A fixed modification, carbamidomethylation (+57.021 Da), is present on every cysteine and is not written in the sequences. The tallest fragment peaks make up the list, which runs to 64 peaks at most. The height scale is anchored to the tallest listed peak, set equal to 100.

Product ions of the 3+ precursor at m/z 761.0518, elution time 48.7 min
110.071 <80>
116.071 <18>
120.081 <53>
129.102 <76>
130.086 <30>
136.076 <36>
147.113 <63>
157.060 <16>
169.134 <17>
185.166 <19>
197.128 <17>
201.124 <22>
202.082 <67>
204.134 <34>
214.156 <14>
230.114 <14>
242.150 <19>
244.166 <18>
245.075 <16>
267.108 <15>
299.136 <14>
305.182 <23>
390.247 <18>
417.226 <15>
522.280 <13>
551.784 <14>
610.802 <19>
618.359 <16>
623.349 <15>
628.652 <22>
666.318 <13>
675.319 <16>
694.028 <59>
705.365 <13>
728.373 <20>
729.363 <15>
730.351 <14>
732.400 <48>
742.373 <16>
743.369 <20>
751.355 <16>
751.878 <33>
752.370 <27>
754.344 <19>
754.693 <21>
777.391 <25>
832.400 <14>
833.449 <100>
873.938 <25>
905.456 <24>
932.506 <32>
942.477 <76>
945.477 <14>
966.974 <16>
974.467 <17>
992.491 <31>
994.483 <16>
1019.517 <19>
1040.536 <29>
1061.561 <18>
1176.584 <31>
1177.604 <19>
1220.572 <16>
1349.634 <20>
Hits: {"SNPVHEIQSLDEVTNLDRSK": "very high"}
Calculated monoisotopic mass: 2280.1346 Da
Share of listed intensity explained: 65%
Bonds covered: 15 of 19
Order taken from the database: S1-N2, E6-I7, L16-D17, R18-S19
Ion assignments: 147.11 y1+ +K, 390.25 y3+ +RS, 618.36 y5+ +LD, 732.40 y6+ +N, 833.45 y7+ +T, 417.23 y7++, 932.51 y8+ +V, 1061.56 y9+ +E, 1176.58 y10+ +D, 873.94 y15++, 942.48 y16++ +H, 1040.54 y18++ +PV, 694.03 y18+++, 202.08 b2+ +SN, 299.14 b3+ +P, 777.39 b7+, 905.46 b8+ +Q, 992.49 b9+ +S, 610.80 b11++ +LD, 1349.63 b12+ +E, 675.32 b12++, 832.40 b15++ +VTN, 129.10 y1-H2O+, 130.09 y1-NH3+, 522.28 y9-H2O++, 974.47 b9-H2O+, 666.32 b12-H2O++, 169.13 internal PV-CO, 197.13 internal PV, 201.12 internal SL, 214.16 internal IQ-CO, 242.15 internal IQ, 245.08 internal DE, 267.11 internal HE, 110.07 imm(H)

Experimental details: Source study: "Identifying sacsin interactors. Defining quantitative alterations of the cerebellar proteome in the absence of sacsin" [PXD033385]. The study's record names Homo sapiens and Mus musculus. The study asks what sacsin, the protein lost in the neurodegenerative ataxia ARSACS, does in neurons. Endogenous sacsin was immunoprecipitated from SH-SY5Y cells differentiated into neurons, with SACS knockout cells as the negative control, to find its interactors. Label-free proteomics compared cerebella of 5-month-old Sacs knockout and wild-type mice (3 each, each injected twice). Sample details: strain: C57BL/6; material: cerebellum; genotype: Sacs knockout; extract: whole tissue lysate (8 M urea); method: Orbitrap Exploris 480. The digesting enzyme was trypsin. The fragmentation method was HCD.